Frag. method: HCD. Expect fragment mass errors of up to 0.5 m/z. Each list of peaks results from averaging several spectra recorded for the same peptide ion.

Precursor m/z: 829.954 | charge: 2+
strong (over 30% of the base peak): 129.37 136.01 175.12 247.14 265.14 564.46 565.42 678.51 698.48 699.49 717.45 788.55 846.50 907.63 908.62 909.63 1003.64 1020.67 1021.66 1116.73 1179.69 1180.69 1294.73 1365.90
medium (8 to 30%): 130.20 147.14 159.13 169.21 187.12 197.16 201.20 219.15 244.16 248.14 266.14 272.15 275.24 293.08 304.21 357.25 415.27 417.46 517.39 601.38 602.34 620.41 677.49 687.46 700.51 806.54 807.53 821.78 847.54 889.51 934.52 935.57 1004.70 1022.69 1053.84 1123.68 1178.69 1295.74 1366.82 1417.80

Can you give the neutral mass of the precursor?
1657.893 Da, which is the difference m/z − 1.00728 multiplied by 2.

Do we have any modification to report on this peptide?
Negative.

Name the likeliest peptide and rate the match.
  KLDWLNTAPLQFGR (high)

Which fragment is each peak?
| m/z | ion |
|---|---|
| 159.13 | immonium W |
| 175.12 | y1 |
| 357.25 | b3 |
| 620.41 | y5 |
| 717.45 | y6 |
| 788.55 | y7 |
| 889.51 | y8 |
| 1003.64 | y9 |
| 1004.70 | y9 13C |
| 1021.66 | b9-18 |
| 1022.69 | b9-18 13C |
| 1116.73 | y10 |
| 1417.80 | y12 |

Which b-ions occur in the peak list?
b3.

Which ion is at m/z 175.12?
The m/z 175.12 peak is y1, meaning the last residue (R), charge 1+.

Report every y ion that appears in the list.
y1, y5, y6, y7, y8, y9, y10 and y12.